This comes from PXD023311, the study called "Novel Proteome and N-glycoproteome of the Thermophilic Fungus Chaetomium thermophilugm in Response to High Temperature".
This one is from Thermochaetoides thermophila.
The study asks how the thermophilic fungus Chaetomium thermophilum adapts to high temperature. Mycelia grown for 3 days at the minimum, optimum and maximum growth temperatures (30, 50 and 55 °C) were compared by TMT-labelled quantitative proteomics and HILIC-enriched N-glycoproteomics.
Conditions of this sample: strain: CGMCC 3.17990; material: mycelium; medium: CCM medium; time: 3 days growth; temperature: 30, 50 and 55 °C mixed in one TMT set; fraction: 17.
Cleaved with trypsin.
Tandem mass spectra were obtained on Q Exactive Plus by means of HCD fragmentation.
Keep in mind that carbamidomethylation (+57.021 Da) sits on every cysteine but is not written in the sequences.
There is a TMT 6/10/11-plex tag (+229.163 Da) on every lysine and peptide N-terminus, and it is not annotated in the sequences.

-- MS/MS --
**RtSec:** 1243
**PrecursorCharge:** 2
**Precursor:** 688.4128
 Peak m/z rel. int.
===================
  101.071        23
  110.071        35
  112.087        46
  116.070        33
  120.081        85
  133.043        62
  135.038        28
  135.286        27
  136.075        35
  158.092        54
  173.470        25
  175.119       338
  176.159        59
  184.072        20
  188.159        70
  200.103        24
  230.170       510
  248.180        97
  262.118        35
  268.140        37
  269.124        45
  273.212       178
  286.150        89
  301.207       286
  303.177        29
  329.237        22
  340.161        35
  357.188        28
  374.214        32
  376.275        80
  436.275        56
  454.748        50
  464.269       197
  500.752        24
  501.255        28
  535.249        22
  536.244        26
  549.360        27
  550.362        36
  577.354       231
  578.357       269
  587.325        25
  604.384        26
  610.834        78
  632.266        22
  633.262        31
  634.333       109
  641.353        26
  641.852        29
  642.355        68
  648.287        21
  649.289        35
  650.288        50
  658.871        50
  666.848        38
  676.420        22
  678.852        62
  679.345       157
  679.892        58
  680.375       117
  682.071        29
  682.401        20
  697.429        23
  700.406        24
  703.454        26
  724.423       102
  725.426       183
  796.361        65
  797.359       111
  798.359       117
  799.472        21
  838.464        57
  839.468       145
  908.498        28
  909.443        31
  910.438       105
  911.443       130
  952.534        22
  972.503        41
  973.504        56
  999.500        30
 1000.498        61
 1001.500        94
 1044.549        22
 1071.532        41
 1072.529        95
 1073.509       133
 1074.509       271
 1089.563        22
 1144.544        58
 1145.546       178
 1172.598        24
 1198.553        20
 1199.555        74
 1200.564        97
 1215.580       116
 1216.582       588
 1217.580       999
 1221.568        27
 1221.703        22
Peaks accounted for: 376.28 is y1 +K | 577.35 is y3 +NS | 676.42 is y4 +V | 329.24 is b1 +V | 587.33 is b3 +EE | 700.41 is b4 +L | 799.47 is b5 +V | 682.40 is b4-18 | 679.89 is parent-17^2 | 230.17 is cleaved tag
Best candidate: VEELVNSK (prob. 0.90)
Modifications: only the fixed ones
Error: -1.0 ppm
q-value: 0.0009
Protein: Putative acetoacetyl-CoA protein (CTHT_0029310, G0S843)
Residues: 660-667
Taxon: Chaetomium thermophilum
Residues the ladder does not order: N6-S7